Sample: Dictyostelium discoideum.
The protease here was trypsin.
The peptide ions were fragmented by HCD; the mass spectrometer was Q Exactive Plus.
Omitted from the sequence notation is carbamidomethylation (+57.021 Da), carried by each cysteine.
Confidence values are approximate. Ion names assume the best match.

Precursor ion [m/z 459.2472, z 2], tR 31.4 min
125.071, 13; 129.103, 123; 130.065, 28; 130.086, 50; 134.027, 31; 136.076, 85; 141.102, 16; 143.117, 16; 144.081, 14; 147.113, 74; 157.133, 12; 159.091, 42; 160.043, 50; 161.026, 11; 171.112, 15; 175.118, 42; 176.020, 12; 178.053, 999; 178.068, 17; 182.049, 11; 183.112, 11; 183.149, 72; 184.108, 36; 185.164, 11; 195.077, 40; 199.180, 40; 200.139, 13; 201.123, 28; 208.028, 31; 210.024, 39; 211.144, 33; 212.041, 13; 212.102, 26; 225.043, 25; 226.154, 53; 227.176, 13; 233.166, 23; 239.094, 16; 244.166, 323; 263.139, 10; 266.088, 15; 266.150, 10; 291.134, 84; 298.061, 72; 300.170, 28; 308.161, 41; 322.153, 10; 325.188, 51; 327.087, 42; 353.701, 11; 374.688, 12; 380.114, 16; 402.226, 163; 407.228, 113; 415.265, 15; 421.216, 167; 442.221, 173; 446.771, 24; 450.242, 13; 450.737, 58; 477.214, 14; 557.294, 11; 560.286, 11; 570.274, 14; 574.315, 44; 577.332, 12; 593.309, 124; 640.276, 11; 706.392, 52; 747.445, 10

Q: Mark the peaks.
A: 147.113 = y1 +K; 244.166 = y2 +P; 407.228 = y3 +Y; 593.309 = y4 +W; 706.392 = y5 +I; 353.701 = y5²⁺; 402.226 = y6²⁺ +P; 212.102 = b2 +NP; 325.188 = b3 +I; 129.103 = y1-H2O; 130.086 = y1-NH3; 226.154 = y2-H2O; 195.077 = b2-NH3; 308.161 = b3-NH3; 184.108 = a2; 450.242 = precursor-H2O²⁺; 450.737 = precursor-NH3²⁺; 560.286 = int. PIWY; 136.076 = Imm-Y; 159.091 = Imm-W

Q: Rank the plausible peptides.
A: NPIWYPK, confident, 99%

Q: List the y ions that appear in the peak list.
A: y1, y2, y3, y4, y5 and y6.

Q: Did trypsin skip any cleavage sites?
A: No missed cleavages.

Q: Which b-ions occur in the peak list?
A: b2 and b3.

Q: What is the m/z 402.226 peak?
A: The ion at m/z 402.226 is y6²⁺, corresponding to the last 6 residues (PIWYPK), charge 2+.